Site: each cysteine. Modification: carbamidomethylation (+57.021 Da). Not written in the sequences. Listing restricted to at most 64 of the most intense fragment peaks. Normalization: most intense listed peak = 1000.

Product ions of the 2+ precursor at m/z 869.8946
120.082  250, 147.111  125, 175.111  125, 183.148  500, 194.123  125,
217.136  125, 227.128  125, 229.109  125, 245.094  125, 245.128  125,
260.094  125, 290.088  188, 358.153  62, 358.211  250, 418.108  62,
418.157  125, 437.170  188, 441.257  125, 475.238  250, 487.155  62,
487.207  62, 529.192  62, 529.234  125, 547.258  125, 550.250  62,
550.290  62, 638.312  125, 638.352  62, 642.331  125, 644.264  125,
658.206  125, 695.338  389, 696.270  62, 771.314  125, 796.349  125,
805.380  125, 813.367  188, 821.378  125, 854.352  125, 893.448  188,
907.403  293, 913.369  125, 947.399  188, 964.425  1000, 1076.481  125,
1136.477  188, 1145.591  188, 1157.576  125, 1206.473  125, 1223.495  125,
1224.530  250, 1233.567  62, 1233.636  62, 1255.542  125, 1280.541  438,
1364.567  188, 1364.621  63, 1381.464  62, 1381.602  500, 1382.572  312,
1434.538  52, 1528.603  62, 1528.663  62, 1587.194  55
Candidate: LPFTGSGDGPDGYWNR (99%)
Error: -0.0 ppm; Explained intensity: 54%; Protein: Thioredoxin reductase (LOC101506489, A0A1S2YZA7); Protein's organism: Cicer arietinum; Observed mass: 1737.775 Da; Stretches of unproven order: G7-D8, P10-D11, W14-R16
Peak labels: 964.425 = y8, 183.148 = a2, 1381.602 = y13, 1280.541 = y12, 695.338 = y5, 907.403 = y7, 120.082 = imm(F), 358.211 = b3, 475.238 = y3, 1364.567 = y13-NH3, 813.367 = y15^2, 947.399 = y8-NH3, 1136.477 = y10, 217.136 = int(PF-CO), 245.128 = int(PF), 441.257 = b4-H2O, 547.258 = int(PFTGSG), 638.312 = y4, 642.331 = b7-H2O, 1206.473 = y11-NH3, 1223.495 = y11, 1528.663 = y14

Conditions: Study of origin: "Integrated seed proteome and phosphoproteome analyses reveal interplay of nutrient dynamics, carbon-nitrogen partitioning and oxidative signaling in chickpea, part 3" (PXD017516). Taxonomy: Cicer arietinum. Phenol extraction with methanolic ammonium acetate precipitation, TFE-based in-solution trypsin digestion, TiO2 phosphopeptide enrichment; LC-MS/MS on TripleTOF 6600. The protein sample was treated with trypsin for digestion. Analysis was carried out on TripleTOF 6600.